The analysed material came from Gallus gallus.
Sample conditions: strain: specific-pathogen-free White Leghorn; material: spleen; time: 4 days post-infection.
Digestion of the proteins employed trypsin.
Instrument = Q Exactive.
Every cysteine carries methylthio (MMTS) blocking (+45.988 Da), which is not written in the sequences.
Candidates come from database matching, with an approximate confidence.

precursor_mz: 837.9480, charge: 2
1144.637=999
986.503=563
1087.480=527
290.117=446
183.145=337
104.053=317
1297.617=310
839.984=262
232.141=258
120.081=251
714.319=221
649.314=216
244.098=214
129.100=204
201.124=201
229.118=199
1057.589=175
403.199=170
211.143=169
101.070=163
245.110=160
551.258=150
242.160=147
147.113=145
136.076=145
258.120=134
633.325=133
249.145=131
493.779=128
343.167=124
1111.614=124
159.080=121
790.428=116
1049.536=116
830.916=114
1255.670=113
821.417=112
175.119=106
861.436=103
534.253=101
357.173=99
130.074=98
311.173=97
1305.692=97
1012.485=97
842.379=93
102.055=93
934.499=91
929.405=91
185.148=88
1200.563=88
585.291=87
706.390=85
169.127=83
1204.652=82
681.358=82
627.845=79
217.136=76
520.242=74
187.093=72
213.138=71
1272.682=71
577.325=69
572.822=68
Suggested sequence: SAMLQPLLDNQIGFK (prob. 0.99)
Mods: none | Calculated mass: 1673.8811 Da | Intensity explained: 29% | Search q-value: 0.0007 | From protein: Proteasome subunit beta 1 (PSMB1, A0A8V0XYZ5) | Position in protein: 171-185 | Protein's organism: Gallus gallus | Termini: one end was not made by the enzyme
Fragment annotation:
  101.070 imm(Q)
  104.053 imm(M)
  120.081 imm(F)
  147.113 y1
  290.117 b3
  403.199 b4
  572.822 y10^2
  627.845 y11-H2O^2
  681.358 internal-PLLDNQ
  706.390 y6
  821.417 y7
  934.499 y8
  1144.637 y10
  1255.670 y11-NH3